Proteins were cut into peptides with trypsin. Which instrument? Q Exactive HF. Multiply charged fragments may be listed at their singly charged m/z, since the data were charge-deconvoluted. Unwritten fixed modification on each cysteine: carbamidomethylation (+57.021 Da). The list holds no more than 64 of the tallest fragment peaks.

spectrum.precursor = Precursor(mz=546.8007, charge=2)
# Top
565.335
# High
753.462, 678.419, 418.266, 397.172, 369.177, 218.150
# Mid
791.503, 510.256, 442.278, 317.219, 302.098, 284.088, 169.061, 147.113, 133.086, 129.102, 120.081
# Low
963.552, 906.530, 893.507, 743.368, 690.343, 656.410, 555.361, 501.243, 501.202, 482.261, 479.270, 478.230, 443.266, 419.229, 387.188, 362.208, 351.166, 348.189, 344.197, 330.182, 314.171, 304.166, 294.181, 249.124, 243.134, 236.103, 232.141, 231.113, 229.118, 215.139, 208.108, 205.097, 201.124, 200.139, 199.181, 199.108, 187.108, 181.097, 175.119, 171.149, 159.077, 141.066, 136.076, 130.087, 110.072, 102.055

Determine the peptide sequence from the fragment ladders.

At charge 2+, a precursor m/z of 546.8007 gives a neutral mass of 1091.587 Da.

y ions in order from the C-terminus, measured from water plus a proton (19.018):
y1 147.113: +128.095 = K
y2 218.150: +71.037 = A
y3 317.219: +99.069 = V
y4 418.266: +101.047 = T
y5 565.335: +147.069 = F
y6 678.419: +113.084 = L/I
y7 791.503: +113.084 = L/I
y8 906.530: +115.027 = D
y9 963.552: +57.022 = G
From the last y ion to the intact peptide (MH+): 129.04 = E

The peptide comes out as EGDLLFTVAK, calculated mass 1091.586 Da. These steps cannot tell L from I.

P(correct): 99%
Interpreted peaks: a1 (102.055); immonium F (120.081); y1-H2O (129.102); y1-NH3 (130.087); y1 (147.113); a2 (159.077); b2-H2O (169.061); y2-H2O (200.139); y2-NH3 (201.124); y2 (218.150); internal DL (229.118); internal FT-H2O (231.113); internal FT (249.124); b3-H2O (284.088); b3 (302.098); y3 (317.219); internal LFT-H2O (344.197); internal LFT (362.208); b4-H2O (397.172); y4 (418.266); internal FTVA (419.229); b5-H2O (510.256); y5 (565.335); y6 (678.419); y7 (791.503); y8 (906.530); y9 (963.552)